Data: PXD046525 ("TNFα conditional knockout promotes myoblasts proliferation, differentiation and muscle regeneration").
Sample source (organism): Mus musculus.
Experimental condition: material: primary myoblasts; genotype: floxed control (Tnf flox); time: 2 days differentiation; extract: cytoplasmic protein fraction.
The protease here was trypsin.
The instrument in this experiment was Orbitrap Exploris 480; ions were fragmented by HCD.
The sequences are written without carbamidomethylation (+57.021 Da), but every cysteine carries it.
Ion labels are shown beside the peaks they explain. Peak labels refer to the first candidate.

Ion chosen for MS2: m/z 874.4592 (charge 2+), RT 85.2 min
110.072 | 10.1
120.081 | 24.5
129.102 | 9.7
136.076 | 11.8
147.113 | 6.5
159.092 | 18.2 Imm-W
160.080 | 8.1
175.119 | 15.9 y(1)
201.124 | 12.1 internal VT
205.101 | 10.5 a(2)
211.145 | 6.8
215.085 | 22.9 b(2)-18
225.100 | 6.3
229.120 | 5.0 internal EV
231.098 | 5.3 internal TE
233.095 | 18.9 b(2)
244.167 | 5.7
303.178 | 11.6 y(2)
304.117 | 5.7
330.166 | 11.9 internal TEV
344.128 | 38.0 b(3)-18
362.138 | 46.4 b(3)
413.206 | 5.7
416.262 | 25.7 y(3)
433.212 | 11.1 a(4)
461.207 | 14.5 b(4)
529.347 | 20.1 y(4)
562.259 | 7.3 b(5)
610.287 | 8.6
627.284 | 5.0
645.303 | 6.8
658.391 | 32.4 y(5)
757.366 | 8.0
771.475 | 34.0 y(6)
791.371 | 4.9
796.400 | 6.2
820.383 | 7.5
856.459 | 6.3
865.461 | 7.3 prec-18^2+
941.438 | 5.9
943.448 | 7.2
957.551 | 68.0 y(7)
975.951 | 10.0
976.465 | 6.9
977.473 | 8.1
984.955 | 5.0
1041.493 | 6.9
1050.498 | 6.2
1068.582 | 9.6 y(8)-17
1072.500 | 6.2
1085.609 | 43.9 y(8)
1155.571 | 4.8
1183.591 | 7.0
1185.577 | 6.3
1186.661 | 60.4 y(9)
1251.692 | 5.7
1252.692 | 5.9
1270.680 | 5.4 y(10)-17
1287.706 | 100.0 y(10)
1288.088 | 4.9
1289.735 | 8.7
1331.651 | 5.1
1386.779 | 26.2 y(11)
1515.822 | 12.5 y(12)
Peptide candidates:
1) MTEVTTQWLEILQR: 0.99
Formula: C77H126N20O24S | Mass error: +3.7 ppm | Backbone bonds with an ion: 12 of 13 | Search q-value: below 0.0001 | Source protein: Protein unc-45 homolog B (Unc45b, Q8CGY6) | Location: 842-855 | Neutral mass: 1746.904 Da